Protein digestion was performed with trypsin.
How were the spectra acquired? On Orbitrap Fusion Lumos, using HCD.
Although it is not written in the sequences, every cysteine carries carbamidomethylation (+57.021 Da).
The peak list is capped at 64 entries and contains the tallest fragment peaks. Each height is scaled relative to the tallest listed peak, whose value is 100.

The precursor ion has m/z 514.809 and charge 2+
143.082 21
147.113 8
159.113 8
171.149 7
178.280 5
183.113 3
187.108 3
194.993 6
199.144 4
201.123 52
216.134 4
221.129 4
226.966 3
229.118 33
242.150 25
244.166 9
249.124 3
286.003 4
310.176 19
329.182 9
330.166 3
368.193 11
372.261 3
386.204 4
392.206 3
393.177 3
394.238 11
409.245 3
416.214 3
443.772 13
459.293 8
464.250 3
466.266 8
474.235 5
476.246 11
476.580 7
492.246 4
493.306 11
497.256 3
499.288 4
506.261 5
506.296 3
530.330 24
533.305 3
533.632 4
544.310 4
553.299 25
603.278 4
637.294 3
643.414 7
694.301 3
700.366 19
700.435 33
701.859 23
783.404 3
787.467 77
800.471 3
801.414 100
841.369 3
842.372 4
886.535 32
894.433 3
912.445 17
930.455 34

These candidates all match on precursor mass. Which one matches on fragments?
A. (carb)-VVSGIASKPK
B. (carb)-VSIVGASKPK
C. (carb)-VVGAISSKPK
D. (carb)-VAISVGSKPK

Answer: A, (carb)-VVSGIASKPK. How many b and y ions does each candidate match? 16 for A, 9 for B, 10 for C and 7 for D.

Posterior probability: 85%
Assigned peaks: {"147.113": "y1", "244.166": "y2", "372.261": "y3", "459.293": "y4", "530.330": "y5", "643.414": "y6", "700.435": "y7", "787.467": "y8", "394.238": "y8++", "886.535": "y9", "443.772": "y9++", "143.082": "b1", "242.150": "b2", "329.182": "b3", "386.204": "b4", "499.288": "b5", "368.193": "b4-H2O", "506.296": "p-NH3++"}